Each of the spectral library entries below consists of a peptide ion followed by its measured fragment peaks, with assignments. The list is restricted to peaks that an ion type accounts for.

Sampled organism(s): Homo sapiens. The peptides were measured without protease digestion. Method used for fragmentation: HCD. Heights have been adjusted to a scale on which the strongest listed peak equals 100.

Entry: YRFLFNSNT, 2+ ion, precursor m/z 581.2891
- pk 321.139 100 y3
- pk 120.081 5 immonium F
- pk 841.440 2 b6
- pk 467.244 2 b3
- pk 303.146 2 b2-17
- pk 320.173 2 b2
- pk 727.397 2 b5
- pk 202.083 2 int NS
- pk 217.082 2 y2-17
- pk 102.055 1 y1-18
Probability: 85%

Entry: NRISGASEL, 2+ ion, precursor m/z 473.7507
- pk 787.405 100 a8
- pk 571.331 75 a6
- pk 658.363 68 a7
- pk 132.102 66 y1
- pk 668.345 63 b7-18
- pk 102.055 63 immonium E
- pk 599.326 56 b6
- pk 243.134 51 y2-18
- pk 686.360 49 b7
- pk 528.289 40 b5
- pk 815.399 37 b8
- pk 254.125 34 b2-17
- pk 217.082 23 int SE
- pk 189.087 23 int SE-28
- pk 271.152 20 b2
- pk 199.071 14 int SE-18
- pk 471.267 12 b4
- pk 500.292 8 a5
- pk 384.236 7 b3
- pk 216.098 7 int SGA
- pk 356.243 6 a3
- pk 443.274 6 a4
- pk 367.208 5 b3-17
- pk 399.197 5 b8-18(2+)
- pk 582.302 5 b6-17
- pk 454.243 5 b4-17
Probability: 99%

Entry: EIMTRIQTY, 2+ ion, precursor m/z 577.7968
- pk 215.139 100 a2
- pk 912.462 84 y7
- pk 104.053 32 immonium M
- pk 182.081 32 y1
- pk 781.420 30 y6
- pk 136.076 29 immonium Y
- pk 613.317 16 b5-18
- pk 243.134 14 b2
- pk 854.458 11 b7-18
- pk 283.131 10 y2
- pk 393.178 10 y3-18
- pk 102.055 10 a1
- pk 895.449 9 y7-17
- pk 680.379 9 y5
- pk 225.123 8 b2-18
- pk 389.198 8 int MTR
- pk 101.071 8 immonium Q
- pk 631.334 8 b5
- pk 499.297 7 int TRIQ
- pk 872.470 7 b7
- pk 242.152 6 int IQ
- pk 726.402 5 b6-18
Probability: 99%